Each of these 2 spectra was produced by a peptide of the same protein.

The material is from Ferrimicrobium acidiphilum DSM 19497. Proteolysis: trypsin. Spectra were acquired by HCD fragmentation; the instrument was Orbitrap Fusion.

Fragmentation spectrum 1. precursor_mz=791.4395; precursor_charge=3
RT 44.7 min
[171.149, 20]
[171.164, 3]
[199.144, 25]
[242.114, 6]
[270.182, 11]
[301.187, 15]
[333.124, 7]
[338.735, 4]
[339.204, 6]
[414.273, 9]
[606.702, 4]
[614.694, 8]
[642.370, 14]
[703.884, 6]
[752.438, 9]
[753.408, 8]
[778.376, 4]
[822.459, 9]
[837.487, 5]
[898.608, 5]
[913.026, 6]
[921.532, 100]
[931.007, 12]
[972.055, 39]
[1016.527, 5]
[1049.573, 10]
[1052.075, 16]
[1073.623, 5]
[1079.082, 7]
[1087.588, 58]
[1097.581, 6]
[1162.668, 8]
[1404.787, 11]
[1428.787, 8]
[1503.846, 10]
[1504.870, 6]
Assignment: VVAC[Carbamidomethyl]TPAGIVELLNLHGVDLPGK
Conf.: almost certain
Marked peaks: 171.149: a2+, 199.144: b2+, 270.182: b3+, 301.187: y3+, 333.124: internal AC[Carbamidomethyl]T, 339.204: internal PAGI, 414.273: y4+, 752.438: y14++, 822.459: y8+, 837.487: y16++, 913.026: y18-NH3++, 921.532: y18++, 972.055: y19++, 1049.573: y10+, 1052.075: y20++, 1079.082: y21-NH3++, 1087.588: y21++, 1097.581: b11+, 1162.668: y11+, 1404.787: y13+, 1503.846: y14+

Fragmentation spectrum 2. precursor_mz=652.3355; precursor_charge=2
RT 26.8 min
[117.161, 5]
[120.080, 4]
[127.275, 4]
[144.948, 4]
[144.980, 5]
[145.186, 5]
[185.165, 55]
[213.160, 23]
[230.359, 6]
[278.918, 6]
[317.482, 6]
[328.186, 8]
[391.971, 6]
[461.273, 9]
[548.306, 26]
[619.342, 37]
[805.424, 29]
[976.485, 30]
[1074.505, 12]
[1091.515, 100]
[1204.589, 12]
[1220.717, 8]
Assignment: VLDGNWASSQVK
Conf.: almost certain
Marked peaks: 185.165: a2+, 213.160: b2+, 328.186: b3+, 461.273: y4+, 548.306: y5+, 619.342: y6+, 805.424: y7+, 976.485: y9+, 1091.515: y10+, 1204.589: y11+

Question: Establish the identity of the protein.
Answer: Bifunctional protein FolD (folD, A0A0D8FVW3).

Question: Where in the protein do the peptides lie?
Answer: VLDGNWASSQVK (5-16), VVACTPAGIVELLNLHGVDLPGK (137-159).

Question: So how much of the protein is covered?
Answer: The covered part amounts to 35 of 287 residues (12%).